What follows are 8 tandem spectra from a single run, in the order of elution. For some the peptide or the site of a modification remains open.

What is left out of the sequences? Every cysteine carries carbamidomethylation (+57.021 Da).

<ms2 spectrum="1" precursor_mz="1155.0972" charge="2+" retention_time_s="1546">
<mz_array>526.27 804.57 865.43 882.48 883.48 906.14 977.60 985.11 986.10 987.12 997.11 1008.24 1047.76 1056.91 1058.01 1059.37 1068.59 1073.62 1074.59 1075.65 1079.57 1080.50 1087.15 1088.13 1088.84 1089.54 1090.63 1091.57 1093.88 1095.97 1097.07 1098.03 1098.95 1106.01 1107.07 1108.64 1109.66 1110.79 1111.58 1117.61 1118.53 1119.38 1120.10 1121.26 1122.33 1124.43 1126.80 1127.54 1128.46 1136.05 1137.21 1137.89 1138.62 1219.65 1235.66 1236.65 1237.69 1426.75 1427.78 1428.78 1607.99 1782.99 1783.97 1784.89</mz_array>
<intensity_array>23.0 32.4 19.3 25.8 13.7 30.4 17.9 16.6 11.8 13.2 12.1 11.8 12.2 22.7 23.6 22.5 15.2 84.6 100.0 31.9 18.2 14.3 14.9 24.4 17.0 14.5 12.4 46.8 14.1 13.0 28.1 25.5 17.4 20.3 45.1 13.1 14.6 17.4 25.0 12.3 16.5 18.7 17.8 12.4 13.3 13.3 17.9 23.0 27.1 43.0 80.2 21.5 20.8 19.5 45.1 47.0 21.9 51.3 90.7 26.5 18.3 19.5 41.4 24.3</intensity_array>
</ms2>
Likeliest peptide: none found

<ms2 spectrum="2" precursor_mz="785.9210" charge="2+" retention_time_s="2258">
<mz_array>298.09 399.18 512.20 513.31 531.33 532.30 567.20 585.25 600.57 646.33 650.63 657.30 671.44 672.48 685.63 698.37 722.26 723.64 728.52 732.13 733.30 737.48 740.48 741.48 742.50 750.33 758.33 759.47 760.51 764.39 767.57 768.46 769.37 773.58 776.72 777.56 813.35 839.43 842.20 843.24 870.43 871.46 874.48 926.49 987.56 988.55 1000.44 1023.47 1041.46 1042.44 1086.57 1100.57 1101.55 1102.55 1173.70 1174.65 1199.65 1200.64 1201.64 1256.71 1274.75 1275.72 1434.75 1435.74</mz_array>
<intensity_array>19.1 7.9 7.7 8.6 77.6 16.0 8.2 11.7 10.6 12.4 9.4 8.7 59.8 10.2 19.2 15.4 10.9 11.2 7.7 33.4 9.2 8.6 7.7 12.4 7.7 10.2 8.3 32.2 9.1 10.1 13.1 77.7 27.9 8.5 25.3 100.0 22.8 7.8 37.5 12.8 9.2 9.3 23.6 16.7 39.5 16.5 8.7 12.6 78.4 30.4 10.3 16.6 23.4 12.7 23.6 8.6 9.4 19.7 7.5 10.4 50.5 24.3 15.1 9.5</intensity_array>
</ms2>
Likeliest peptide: AEAVVTEHVLTAAMK as its M+1 isotope 0.40; alternatively other 0.60
Marked peaks: b13-H2O+ (1274.75), precursor-H2O++ (776.72), b13-H2O+ 13C (1275.72), y13++ (685.63), y10+ (1100.57), y11++ (600.57), y11+ (1199.65), y8+ (870.43)

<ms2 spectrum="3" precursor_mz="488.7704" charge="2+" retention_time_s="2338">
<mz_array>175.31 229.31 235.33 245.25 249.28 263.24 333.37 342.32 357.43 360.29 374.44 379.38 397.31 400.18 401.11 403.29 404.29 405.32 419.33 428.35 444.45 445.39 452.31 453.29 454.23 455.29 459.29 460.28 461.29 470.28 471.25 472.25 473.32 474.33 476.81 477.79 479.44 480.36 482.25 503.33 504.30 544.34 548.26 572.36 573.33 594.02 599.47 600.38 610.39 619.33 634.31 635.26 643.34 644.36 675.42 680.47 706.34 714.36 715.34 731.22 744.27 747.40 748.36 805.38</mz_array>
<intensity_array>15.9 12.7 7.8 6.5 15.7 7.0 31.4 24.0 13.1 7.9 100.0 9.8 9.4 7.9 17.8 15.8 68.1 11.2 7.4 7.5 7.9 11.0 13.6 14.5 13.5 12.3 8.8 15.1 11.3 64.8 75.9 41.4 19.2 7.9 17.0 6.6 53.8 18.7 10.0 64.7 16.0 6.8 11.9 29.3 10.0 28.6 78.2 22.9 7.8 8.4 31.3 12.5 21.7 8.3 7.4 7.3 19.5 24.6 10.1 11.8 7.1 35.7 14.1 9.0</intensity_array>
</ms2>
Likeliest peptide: LDLMVAGTR as its M+1 isotope 0.99
Marked peaks: y7++ (374.44), y4+ (404.29), y5+ (503.33), precursor-H2O++ (479.44), y7+ (747.40), y3+ (333.37), y6+ (634.31), b5+ (572.36), b3+ (342.32), b6+ (643.34), y5+ 13C (504.30), y1+ (175.31), y7+ 13C (748.36), b2+ (229.31), y6+ 13C (635.26), y4+ 13C (405.32), b5+ 13C (573.33), b6+ 13C (644.36), a5+ (544.34)

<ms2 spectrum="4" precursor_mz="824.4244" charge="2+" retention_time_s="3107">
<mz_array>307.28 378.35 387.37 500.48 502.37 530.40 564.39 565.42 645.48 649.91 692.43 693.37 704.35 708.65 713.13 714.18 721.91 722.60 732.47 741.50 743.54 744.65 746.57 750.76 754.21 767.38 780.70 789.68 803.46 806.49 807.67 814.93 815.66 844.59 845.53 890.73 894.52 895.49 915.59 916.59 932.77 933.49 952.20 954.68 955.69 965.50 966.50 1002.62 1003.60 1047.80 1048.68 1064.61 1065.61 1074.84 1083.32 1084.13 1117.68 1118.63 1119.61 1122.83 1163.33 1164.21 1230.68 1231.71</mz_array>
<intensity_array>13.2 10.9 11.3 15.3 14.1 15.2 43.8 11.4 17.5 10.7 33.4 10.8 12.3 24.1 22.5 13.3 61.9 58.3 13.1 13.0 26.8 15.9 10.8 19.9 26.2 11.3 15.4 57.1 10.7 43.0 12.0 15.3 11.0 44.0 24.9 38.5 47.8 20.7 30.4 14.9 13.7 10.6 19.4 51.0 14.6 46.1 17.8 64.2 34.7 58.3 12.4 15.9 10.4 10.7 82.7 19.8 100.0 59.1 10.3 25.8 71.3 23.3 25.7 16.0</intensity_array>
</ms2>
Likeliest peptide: FGPDLDSATNELVIR as its M+1 isotope 0.99
Marked peaks: y10+ (1117.68), y9+ (1002.62), y13++ (721.91), y10+ 13C (1118.63), y7+ (844.59), y9+ 13C (1003.60), y8+ (915.59), y6+ (743.54), y11+ (1230.68), y7+ 13C (845.53), y14++ (750.76), b6+ (645.48), y11+ 13C (1231.71), y6+ 13C (744.65), y4+ (500.48), precursor-H2O++ (814.93), b5+ (530.40), y8+ 13C (916.59), a5+ (502.37), b7+ (732.47), a7+ (704.35), y3+ (387.37), b8+ (803.46)

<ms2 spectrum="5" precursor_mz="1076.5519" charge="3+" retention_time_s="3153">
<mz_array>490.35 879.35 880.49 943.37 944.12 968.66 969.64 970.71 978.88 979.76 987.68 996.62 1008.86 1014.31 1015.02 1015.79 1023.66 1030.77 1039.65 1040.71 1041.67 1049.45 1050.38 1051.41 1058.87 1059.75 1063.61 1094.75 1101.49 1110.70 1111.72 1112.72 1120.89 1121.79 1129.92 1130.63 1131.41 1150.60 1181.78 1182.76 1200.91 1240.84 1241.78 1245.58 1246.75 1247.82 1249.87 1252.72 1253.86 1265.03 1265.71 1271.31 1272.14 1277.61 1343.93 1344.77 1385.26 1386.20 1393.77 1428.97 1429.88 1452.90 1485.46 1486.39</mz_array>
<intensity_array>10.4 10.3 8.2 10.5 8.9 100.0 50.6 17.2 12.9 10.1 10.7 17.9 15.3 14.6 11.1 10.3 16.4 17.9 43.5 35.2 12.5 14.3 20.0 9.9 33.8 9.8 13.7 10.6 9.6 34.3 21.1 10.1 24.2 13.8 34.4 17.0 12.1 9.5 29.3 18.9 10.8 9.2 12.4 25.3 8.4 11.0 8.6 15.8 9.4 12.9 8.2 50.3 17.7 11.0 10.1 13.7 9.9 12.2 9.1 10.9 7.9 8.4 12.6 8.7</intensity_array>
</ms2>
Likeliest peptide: QQLAEQQAQAAAAHAQQ(deam)EAAAAAPAVLEAAAAR as its M+1 isotope 0.45; alternatively QQLAEQQAQAAAAHAQ(deam)QEAAAAAPAVLEAAAAR as its M+1 isotope 0.35; alternatively QQLAEQQAQAAAAHAQQEAAAAAPAVLEAAAAR as its M+2 isotope 0.05; alternatively other 0.15
The extra dalton could be deamidation or an isotope peak.
Marked peaks, taking the likeliest candidate: y10+ (968.66), y10+ 13C (969.64), y11+ (1039.65), y11+ 13C (1040.71), b23++ (1129.92), y12+ (1110.70), b21++ (1058.87), y13+ (1181.78), y12+ 13C (1111.72), y13+ 13C (1182.76), y22++ (1030.77), b20++ (1023.66), y14+ (1252.72), b22++ (1094.75), b11-NH3+ (1150.60), y14+ 13C (1253.86), y29++ (1393.77), y16+ (1452.90)

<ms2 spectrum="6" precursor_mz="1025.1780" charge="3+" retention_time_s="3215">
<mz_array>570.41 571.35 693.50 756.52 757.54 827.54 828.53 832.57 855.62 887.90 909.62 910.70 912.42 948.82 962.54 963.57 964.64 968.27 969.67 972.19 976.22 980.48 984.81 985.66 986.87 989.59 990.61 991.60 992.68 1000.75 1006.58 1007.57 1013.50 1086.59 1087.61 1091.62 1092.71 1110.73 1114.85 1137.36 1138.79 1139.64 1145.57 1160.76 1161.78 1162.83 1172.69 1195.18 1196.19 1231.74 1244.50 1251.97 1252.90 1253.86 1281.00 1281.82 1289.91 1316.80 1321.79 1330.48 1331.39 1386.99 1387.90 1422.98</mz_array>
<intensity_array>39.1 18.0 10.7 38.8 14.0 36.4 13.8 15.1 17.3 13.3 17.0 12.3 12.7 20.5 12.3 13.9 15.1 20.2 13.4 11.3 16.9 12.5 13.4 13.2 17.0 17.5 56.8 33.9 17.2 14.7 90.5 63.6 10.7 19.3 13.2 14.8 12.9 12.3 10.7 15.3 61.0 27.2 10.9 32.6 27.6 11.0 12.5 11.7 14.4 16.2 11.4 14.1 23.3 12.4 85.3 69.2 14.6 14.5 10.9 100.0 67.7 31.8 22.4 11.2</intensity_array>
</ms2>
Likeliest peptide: NNAIVGNIGHFDNEVDMAGLYAWPGIKR as its M+2 isotope 0.90
Marked peaks: y24++ (1330.48), y23++ (1281.00), y20++ (1138.79), y8+ or b10+ (990.61), y5+ (570.41), y6+ (756.52), y7+ (827.54), y10+ (1160.76), y25++ (1386.99), y10+ 13C (1161.78), y17++ (968.27), y5+ 13C (571.35), b16++ (855.62), y27+++ (986.87), y11+ (1231.74), b23++ or y22++ (1251.97), y6+ 13C (757.54), y7+ 13C (828.53), a10+ (962.54), y21++ (1195.18)

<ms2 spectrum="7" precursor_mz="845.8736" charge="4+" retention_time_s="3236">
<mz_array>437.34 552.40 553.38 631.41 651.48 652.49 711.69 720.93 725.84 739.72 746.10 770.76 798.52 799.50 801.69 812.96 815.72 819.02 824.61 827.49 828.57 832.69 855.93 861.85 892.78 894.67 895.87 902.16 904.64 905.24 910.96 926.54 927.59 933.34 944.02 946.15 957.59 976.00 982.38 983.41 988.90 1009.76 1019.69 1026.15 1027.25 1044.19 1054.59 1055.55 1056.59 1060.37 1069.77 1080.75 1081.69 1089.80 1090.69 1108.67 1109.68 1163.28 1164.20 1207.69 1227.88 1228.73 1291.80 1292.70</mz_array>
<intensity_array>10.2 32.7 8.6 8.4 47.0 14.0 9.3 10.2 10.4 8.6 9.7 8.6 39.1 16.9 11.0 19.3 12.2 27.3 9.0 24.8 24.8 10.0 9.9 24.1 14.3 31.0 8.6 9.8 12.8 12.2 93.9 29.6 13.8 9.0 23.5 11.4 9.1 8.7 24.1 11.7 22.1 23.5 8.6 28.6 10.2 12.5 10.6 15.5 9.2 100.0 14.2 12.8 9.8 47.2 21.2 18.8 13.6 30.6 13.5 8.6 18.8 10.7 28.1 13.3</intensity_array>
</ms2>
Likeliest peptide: AMTIQYHPEASPGPHDADVCFEQFVDMMR as its M+1 isotope 0.98
Marked peaks: b20++ (1089.80), y5+ (651.48), y6+ (798.52), y4+ (552.40), b21++ (1163.28), y7+ (926.54), b23++ (1291.80), b7-H2O+ (827.49), b19++ (1009.76), b22++ (1227.88), y6+ 13C (799.50), y8+ (1055.55), y5+ 13C (652.49), y7+ 13C (927.59), b20-H2O++ (1080.75), b9-NH3+ (1054.59), y3+ (437.34), y8+ 13C (1056.59), y13++ (824.61), y4+ 13C (553.38)

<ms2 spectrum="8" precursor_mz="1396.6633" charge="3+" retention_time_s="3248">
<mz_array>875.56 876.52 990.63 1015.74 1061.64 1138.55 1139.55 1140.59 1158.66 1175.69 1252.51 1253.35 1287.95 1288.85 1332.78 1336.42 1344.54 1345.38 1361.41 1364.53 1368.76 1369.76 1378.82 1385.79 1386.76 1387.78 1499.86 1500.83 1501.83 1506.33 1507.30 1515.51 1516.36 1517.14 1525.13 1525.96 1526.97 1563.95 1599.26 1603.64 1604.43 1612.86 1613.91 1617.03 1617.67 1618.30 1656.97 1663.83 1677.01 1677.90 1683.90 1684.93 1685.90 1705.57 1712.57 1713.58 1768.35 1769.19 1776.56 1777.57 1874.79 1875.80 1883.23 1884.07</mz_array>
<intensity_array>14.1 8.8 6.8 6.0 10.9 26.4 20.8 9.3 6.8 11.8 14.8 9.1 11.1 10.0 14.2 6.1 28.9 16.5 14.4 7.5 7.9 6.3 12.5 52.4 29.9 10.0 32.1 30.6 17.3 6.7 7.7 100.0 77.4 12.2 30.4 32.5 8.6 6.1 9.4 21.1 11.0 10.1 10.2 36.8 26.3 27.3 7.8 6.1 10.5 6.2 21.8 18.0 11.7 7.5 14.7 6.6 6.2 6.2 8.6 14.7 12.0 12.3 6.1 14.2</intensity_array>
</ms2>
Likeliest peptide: SCECVQAFRPPQAGGGGDAAIN(deam)CVALNPLNADQLLVCSR as its M+1 isotope 0.75; alternatively SCECVQAFRPPQ(deam)AGGGGDAAINCVALNPLNADQLLVCSR as its M+1 isotope 0.10; alternatively other 0.15
Marked peaks, taking the likeliest candidate: y12+ (1385.79), y13+ (1499.86), y13+ 13C (1500.83), y30++ (1525.13), y12+ 13C (1386.76), b26++ (1344.54), b9+ (1138.55), y15+ (1683.90), y31++ (1603.64), b9+ 13C (1139.55), y15+ 13C (1684.93), b24++ (1252.51), b34++ (1777.57), y33++ (1712.57), b11+ (1332.78), y7+ (875.56), b18+ 13C (1875.80), b18+ (1874.79), y10+ (1175.69), y9+ (1061.64), y32++ (1677.01), y14+ 13C (1613.91), y14+ (1612.86), b31++ (1599.26), y7+ 13C (876.52), y34++ (1776.56), y12-NH3+ (1368.76), b32++ (1656.97), y27++ (1364.53), y10-NH3+ (1158.66), y8+ (990.63), y12-NH3+ 13C (1369.76), b34-H2O++ (1768.35), b30++ (1563.95)

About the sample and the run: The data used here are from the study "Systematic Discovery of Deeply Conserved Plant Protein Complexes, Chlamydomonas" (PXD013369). Sample origin: Chlamydomonas reinhardtii. Conditions of this sample: run type: fraction series; material: whole cells; fraction: 50. Digestion: trypsin. Method used for fragmentation: CID. MS2 resolution: low (0.5 m/z tolerance).